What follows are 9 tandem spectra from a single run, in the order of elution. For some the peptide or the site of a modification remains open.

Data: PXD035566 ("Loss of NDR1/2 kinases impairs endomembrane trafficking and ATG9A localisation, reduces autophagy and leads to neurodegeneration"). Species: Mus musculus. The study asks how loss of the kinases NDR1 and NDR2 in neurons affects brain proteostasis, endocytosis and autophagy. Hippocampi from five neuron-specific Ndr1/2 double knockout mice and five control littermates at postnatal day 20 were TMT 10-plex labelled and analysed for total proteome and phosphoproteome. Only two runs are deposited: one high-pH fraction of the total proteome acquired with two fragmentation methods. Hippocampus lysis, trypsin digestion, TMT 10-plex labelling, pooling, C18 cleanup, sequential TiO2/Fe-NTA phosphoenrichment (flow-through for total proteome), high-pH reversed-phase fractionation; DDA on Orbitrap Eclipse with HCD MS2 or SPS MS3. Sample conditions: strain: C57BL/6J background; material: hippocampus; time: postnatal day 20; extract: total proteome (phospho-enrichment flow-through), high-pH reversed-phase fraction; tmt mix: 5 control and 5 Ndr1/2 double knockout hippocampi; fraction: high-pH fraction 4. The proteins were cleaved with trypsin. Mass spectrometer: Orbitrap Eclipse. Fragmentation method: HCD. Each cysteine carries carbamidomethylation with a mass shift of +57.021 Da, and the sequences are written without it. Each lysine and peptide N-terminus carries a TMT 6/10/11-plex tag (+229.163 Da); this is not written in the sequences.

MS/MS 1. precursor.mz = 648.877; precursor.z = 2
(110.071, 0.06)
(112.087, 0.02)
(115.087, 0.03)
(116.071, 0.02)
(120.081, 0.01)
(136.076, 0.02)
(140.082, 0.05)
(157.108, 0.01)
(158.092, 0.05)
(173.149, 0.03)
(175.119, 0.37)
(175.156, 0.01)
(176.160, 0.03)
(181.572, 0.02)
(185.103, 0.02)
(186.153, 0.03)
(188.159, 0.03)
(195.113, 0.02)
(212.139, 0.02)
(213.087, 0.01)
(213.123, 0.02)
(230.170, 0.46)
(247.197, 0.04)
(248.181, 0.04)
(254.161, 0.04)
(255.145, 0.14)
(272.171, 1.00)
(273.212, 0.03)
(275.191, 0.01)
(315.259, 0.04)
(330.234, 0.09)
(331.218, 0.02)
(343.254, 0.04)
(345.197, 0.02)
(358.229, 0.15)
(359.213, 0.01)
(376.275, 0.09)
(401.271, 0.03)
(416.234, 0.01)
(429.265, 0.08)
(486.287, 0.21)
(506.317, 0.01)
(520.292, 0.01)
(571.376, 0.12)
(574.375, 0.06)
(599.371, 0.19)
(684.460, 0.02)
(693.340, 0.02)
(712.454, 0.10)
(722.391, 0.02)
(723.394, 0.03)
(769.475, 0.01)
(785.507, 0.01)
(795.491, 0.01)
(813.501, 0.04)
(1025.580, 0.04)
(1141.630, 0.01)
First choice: QAGLLTPDPR (0.99)
Formula: C54[13C]4H98N15[15N]O17
Matched intensity: 77%
Precursor neutral mass: 1295.739 Da
Stretches of unproven order: P7-D8
Fragment annotation: 175.119 y1; 272.171 y2; 358.229 b1; 429.265 b2; 486.287 b3; 599.371 b4; 712.454 b5; 813.501 b6; 1025.580 b8; 157.108 y1-H2O; 158.092 y1-NH3; 254.161 y2-H2O; 255.145 y2-NH3; 795.491 b6-H2O; 330.234 a1; 401.271 a2; 571.376 a4; 684.460 a5; 785.507 a6; 213.087 PD internal; 112.087 imm R-NH3; 230.170 intact tag

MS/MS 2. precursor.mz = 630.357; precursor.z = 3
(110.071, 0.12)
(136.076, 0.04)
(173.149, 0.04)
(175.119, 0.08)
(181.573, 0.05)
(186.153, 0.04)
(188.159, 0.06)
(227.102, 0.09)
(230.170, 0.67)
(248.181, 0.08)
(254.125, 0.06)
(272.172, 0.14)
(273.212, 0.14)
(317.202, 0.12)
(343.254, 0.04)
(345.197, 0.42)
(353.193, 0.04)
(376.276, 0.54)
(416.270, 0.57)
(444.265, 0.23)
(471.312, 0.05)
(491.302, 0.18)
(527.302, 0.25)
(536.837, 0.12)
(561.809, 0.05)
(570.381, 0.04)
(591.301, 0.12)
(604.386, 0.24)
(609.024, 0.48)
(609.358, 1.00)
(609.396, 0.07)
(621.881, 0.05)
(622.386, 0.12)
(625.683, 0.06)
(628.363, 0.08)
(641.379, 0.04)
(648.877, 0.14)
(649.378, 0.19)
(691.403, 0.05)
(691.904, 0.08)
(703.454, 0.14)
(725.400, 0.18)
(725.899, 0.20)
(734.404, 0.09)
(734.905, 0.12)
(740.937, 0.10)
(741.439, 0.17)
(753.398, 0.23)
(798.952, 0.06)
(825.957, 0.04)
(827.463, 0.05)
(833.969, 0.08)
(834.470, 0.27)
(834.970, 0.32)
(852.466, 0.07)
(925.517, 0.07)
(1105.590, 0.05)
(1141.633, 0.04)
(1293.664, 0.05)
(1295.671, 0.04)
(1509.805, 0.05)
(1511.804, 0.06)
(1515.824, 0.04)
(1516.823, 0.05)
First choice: DVM(+15.99)PEVNRVLDK (0.99)
Formula: C76[13C]8H143N19[15N]2O25S
Matched intensity: 56%
Precursor neutral mass: 1888.049 Da
Stretches of unproven order: P4-E5, V6-R8
Fragment annotation: 376.276 y1; 491.302 y2; 604.386 y3; 703.454 y4; 536.837 y7++; 345.197 b1; 444.265 b2; 591.301 b3; 527.302 b3-CH4SO; 753.398 b5-CH4SO; 852.466 b6-CH4SO; 317.202 a1; 416.270 a2; 609.024 prec-CH4SO+++; 230.170 intact tag; 609.358 prec-CH4SO+++ iso1

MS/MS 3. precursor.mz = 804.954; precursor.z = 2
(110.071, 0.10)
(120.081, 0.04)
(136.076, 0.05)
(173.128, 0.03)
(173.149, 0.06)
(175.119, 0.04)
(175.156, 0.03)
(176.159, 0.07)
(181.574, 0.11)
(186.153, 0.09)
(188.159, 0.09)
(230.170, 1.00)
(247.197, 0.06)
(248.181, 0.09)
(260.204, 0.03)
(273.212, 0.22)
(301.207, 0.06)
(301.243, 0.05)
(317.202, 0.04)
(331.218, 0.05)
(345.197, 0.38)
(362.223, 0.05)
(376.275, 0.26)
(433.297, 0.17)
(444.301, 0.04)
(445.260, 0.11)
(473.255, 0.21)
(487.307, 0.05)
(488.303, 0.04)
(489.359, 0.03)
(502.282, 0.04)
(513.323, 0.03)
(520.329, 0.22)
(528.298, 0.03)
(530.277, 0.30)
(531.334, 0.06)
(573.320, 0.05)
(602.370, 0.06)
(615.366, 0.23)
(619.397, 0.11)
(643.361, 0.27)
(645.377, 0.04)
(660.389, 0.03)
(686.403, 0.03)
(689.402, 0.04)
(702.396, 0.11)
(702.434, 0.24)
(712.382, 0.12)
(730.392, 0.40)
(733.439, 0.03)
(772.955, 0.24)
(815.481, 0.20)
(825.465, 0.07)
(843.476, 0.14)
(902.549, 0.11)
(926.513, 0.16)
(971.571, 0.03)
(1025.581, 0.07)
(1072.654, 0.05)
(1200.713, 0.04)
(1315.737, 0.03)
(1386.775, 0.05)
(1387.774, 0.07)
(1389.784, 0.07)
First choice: DQGLSIM(+15.99)VSGK (0.99)
Formula: C63[13C]8H123N15[15N]2O22S
Matched intensity: 72%
Precursor neutral mass: 1607.893 Da
Stretches of unproven order: none
Fragment annotation: 376.275 y1; 433.297 y2; 520.329 y3; 619.397 y4; 345.197 b1; 473.255 b2; 530.277 b3; 643.361 b4; 730.392 b5; 843.476 b6; 602.370 y4-NH3; 702.434 y5-CH4SO; 902.549 y7-CH4SO; 1072.654 y9-CH4SO; 1200.713 y10-CH4SO; 712.382 b5-H2O; 825.465 b6-H2O; 926.513 b7-CH4SO; 1025.581 b8-CH4SO; 317.202 a1; 445.260 a2; 502.282 a3; 615.366 a4; 702.396 a5; 815.481 a6; 772.955 prec-CH4SO++; 230.170 intact tag

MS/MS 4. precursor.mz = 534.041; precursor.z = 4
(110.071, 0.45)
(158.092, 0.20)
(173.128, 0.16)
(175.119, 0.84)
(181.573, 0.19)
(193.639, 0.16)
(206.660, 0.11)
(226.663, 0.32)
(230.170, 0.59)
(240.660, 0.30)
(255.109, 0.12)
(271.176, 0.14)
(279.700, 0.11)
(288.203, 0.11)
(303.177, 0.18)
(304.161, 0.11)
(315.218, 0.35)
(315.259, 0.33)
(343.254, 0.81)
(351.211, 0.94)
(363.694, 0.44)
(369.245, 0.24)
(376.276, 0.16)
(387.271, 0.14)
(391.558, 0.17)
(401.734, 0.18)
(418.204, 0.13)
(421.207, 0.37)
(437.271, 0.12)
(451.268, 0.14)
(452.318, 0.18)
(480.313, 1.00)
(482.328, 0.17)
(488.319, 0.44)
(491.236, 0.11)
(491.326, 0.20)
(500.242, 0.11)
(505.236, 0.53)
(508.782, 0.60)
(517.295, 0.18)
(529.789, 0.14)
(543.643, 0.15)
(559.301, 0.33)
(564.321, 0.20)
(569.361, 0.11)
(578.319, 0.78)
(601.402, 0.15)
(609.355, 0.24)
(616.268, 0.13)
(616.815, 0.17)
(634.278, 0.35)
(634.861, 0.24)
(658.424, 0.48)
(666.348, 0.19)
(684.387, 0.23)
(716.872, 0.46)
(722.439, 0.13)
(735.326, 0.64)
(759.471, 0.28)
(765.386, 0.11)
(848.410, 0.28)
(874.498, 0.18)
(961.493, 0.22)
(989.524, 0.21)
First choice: RLSDTVDRLLTESNER (0.99)
Formula: C85[13C]4H154N27[15N]O32
Matched intensity: 50%
Precursor neutral mass: 2132.135 Da
Stretches of unproven order: L2-D4
Fragment annotation: 175.119 y1; 304.161 y2; 418.204 y3; 505.236 y4; 634.278 y5; 735.326 y6; 848.410 y7; 961.493 y8; 559.301 y9++; 616.815 y10++; 666.348 y11++; 716.872 y12++; 193.639 b1++; 351.211 b4++; 401.734 b5++; 451.268 b6++; 508.782 b7++; 391.558 b8+++; 543.643 b12+++; 158.092 y1-NH3; 616.268 y5-H2O; 765.386 y13-H2O++; 482.328 b2-NH3; 569.361 b3-NH3; 684.387 b4-NH3; 578.319 b8-NH3++; 634.861 b9-NH3++; 529.789 prec-NH3++++; 230.170 intact tag

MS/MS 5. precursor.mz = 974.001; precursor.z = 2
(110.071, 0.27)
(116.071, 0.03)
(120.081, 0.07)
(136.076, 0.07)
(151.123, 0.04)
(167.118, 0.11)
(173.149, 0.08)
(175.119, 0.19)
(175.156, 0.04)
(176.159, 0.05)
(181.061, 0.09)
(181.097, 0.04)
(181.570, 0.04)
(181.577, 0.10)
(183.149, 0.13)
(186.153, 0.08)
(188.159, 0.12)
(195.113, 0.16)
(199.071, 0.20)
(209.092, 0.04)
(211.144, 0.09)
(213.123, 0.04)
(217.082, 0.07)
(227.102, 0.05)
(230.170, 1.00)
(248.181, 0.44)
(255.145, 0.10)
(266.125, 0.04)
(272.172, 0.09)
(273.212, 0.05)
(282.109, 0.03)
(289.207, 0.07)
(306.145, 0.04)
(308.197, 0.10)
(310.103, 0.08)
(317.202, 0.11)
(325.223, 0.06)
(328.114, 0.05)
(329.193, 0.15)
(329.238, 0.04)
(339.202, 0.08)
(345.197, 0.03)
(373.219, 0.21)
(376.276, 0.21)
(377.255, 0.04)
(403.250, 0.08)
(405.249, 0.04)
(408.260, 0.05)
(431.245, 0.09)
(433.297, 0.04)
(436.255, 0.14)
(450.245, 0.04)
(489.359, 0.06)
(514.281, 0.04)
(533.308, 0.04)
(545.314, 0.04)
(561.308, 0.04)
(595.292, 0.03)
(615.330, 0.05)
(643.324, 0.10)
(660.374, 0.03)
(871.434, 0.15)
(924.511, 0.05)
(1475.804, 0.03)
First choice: SNMEIDM(+15.99)TYQLK (0.55); SNM(+15.99)EIDMTYQLK (0.35)
Positional isomers that this scan does not fully resolve.
Precursor neutral mass: 1945.987 Da
Fragment annotation (top candidate): 376.276 y1; 489.359 y2; 317.202 b1; 431.245 b2; 289.207 a1; 403.250 a2; 136.076 imm Y; 230.170 intact tag

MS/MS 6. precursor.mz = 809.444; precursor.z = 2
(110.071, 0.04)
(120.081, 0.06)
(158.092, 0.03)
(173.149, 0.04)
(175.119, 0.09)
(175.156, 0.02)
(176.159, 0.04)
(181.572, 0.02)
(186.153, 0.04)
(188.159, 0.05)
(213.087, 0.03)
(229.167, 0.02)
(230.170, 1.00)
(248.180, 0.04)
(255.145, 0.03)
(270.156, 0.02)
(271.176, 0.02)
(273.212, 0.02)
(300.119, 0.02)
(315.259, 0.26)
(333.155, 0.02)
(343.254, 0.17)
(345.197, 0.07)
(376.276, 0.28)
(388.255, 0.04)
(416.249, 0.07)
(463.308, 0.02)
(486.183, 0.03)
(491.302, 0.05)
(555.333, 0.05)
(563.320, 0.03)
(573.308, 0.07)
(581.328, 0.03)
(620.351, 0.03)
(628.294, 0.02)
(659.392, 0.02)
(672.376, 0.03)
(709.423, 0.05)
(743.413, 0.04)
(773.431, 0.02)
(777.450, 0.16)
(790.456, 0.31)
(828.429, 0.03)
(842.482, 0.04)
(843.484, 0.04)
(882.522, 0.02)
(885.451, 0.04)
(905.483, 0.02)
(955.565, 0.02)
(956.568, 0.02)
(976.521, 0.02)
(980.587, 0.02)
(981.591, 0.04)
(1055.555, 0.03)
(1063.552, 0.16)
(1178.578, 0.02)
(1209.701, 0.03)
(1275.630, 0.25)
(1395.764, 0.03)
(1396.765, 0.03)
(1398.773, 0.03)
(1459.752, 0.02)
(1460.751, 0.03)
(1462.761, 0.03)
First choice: IPDSADGLGFQIR (0.99)
Formula: C69[13C]4H117N18[15N]O22
Matched intensity: 60%
Precursor neutral mass: 1616.873 Da
Stretches of unproven order: F10-I12
Fragment annotation: 175.119 y1; 620.351 y5; 790.456 y7; 905.483 y8; 976.521 y9; 1063.552 y10; 1178.578 y11; 1275.630 y12; 343.254 b1; 555.333 b3; 828.429 b6; 885.451 b7; 1055.555 b9; 158.092 y1-NH3; 271.176 y2-NH3; 773.431 y7-NH3; 315.259 a1; 300.119 PDS internal; 333.155 GFQ internal; 486.183 PDSAD internal; 120.081 imm F; 230.170 intact tag
Further peaks fit a co-eluting peptide: DLDVAVLVGSM(+15.99)PR, charge 2, m/z 808.95; its peaks: 573.308 b3; 672.376 b4; 743.413 b5; 842.482 b6; 955.565 b7

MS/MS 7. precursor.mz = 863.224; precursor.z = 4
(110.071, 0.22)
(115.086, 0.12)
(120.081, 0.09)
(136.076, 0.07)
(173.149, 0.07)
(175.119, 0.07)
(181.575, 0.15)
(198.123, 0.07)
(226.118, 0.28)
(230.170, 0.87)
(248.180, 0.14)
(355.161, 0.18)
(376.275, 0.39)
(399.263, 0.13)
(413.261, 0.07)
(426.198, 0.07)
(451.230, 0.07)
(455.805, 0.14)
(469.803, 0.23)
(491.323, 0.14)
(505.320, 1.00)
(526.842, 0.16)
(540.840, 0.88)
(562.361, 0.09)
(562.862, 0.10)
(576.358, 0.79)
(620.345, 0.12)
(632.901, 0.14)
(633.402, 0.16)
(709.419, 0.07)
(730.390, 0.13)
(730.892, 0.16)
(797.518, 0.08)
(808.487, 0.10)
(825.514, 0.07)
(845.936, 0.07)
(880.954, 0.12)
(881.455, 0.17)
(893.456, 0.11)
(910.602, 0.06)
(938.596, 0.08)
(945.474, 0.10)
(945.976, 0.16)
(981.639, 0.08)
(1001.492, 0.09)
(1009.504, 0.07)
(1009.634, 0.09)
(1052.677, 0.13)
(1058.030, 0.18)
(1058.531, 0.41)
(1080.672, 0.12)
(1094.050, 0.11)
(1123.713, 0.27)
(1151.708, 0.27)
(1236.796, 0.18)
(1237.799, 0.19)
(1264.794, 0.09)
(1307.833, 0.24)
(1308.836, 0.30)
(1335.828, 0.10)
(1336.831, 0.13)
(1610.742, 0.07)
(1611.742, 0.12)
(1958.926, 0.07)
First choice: VRPGSVLAAALAPQEATEPVRDVSWDEK (0.99)
Formula: C147[13C]8H251N39[15N]2O47
Matched intensity: 80%
Precursor neutral mass: 3448.867 Da
Stretches of unproven order: V1-V6, A16-E18, P19-V23, S24-W25
Fragment annotation: 376.275 y1; 505.320 y2; 620.345 y3; 893.456 y5; 730.390 y10++; 880.954 y13++; 945.474 y14++; 1009.504 y15++; 1058.030 y16++; 825.514 b6; 413.261 b6++; 938.596 b7; 469.803 b7++; 1009.634 b8; 1080.672 b9; 540.840 b9++; 1151.708 b10; 576.358 b10++; 1264.794 b11; 632.901 b11++; 1335.828 b12; 709.419 b5-NH3; 808.487 b6-NH3; 797.518 a6; 910.602 a7; 981.639 a8; 1052.677 a9; 1123.713 a10; 1236.796 a11; 1307.833 a12; 198.123 PQ-CO internal; 226.118 PQ internal; 355.161 PQE internal; 426.198 APQE internal; 230.170 intact tag; 633.402 b11++ iso1; 730.892 y10++ iso1; 881.455 y13++ iso1; 945.976 y14++ iso1; 1058.531 y16++ iso1; 1237.799 a11 iso1; 1308.836 a12 iso1; 1336.831 b12 iso1

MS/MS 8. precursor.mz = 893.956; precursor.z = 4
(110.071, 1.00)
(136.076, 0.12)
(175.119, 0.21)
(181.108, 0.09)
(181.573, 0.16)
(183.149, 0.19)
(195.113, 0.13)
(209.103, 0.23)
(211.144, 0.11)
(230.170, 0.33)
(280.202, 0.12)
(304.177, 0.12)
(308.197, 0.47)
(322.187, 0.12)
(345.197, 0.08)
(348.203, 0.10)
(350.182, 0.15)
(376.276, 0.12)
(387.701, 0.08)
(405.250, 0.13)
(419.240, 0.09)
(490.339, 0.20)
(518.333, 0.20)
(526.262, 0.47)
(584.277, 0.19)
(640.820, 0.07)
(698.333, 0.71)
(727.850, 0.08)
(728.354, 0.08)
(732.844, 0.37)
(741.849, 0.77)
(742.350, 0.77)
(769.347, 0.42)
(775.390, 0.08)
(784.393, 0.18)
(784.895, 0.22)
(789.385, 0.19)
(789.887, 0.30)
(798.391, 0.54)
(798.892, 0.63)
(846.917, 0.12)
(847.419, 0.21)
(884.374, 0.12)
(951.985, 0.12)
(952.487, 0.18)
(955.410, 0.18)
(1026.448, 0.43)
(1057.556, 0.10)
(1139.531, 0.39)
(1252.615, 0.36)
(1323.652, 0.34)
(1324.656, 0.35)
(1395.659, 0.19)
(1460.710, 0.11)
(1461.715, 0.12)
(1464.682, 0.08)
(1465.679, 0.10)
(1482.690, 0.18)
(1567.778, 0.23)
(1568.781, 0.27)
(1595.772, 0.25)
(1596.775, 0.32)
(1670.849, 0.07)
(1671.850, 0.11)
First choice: DGTRDYTEIDSIPPLPLHALLAADQDTSYR (0.99)
Formula: C154[13C]4H247N40[15N]O53
Matched intensity: 90%
Precursor neutral mass: 3571.795 Da
Stretches of unproven order: G2-D5, Y6-E8, P14-L15, P16-L17, Q25-D26, T27-Y29
Fragment annotation: 175.119 y1; 526.262 y4; 769.347 y6; 884.374 y7; 955.410 y8; 1026.448 y9; 1139.531 y10; 1252.615 y11; 1323.652 y12; 1460.710 y13; 1670.849 y15; 345.197 b1; 387.701 b5++; 584.277 b8++; 640.820 b9++; 1395.659 b10; 698.333 b10++; 1482.690 b11; 741.849 b11++; 1595.772 b12; 798.391 b12++; 846.917 b13++; 951.985 b15++; 1464.682 b11-H2O; 732.844 b11-H2O++; 789.385 b12-H2O++; 1567.778 a12; 181.108 HA-CO internal; 183.149 IP-CO internal; 195.113 PP internal; 209.103 HA internal; 211.144 IP internal; 308.197 IPP internal; 322.187 LHA internal; 348.203 PLH internal; 405.250 PPLP internal; 419.240 PLHA internal; 518.333 PPLPL internal; 110.071 imm H; 136.076 imm Y; 230.170 intact tag; 742.350 b11++ iso1; 789.887 b12-H2O++ iso1; 798.892 b12++ iso1; 847.419 b13++ iso1; 952.487 b15++ iso1; 1324.656 y12 iso1; 1461.715 y13 iso1; 1465.679 b11-H2O iso1; 1568.781 a12 iso1; 1596.775 b12 iso1; 1671.850 y15 iso1

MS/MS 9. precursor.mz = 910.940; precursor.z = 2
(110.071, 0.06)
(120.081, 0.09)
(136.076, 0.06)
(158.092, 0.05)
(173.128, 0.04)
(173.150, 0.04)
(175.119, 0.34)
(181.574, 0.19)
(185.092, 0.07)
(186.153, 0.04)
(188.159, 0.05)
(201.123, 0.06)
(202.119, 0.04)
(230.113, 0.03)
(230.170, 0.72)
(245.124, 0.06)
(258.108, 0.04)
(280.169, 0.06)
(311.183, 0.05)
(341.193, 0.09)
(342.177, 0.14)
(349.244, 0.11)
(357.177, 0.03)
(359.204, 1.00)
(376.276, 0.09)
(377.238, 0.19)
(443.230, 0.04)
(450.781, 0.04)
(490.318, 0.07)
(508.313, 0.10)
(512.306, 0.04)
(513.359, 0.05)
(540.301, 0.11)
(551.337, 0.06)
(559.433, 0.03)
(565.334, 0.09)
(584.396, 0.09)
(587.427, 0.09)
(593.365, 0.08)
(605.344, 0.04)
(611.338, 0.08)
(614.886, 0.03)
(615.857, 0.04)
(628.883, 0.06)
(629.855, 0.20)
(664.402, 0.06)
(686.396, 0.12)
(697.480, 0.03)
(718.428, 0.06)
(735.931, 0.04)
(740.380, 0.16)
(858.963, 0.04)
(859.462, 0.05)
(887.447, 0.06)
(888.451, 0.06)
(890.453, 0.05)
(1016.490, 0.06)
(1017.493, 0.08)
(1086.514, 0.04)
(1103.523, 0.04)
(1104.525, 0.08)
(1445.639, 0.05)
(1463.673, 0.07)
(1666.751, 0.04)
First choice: FYAEFESLMDPSR (0.99)
Formula: C80[13C]4H122N17[15N]O25S
Matched intensity: 58%
Precursor neutral mass: 1819.865 Da
Stretches of unproven order: L8-D10, P11-S12
Fragment annotation: 175.119 y1; 359.204 y3; 377.238 b1; 540.301 b2; 611.338 b3; 740.380 b4; 887.447 b5; 1016.490 b6; 1103.523 b7; 158.092 y1-NH3; 245.124 y2-NH3; 341.193 y3-H2O; 342.177 y3-NH3; 349.244 a1; 512.306 a2; 173.128 SL-CO internal; 185.092 PS internal; 201.123 SL internal; 120.081 imm F; 136.076 imm Y; 230.170 intact tag; 888.451 b5 iso1